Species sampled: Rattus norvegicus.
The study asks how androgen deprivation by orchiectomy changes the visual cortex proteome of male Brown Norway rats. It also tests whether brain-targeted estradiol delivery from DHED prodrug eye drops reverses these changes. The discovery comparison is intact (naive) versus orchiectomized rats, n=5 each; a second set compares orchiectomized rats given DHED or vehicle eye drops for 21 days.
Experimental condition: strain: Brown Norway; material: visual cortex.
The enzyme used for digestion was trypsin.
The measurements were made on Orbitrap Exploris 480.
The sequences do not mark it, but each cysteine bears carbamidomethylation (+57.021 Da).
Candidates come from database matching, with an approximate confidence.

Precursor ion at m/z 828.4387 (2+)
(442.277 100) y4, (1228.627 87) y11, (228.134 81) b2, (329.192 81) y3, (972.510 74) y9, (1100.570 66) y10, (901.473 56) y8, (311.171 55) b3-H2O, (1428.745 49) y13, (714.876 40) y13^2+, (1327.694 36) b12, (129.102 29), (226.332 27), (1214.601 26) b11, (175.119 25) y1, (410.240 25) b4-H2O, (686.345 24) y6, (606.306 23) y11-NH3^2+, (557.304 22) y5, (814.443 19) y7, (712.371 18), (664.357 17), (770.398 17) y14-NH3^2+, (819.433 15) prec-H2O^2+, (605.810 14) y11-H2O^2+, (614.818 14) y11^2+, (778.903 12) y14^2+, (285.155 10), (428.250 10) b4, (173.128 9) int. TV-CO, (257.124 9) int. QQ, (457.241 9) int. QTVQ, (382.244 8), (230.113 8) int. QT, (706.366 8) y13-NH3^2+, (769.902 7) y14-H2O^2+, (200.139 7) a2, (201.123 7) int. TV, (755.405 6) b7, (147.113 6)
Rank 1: VQTVQQASKEDIPGR, probability 0.99
Modified residues: none | Chemical formula: C69H118N22O25 | Theoretical neutral mass: 1654.8638 Da | Precursor mass error: -0.6 ppm | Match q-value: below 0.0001 | Observed mass: 1654.863 Da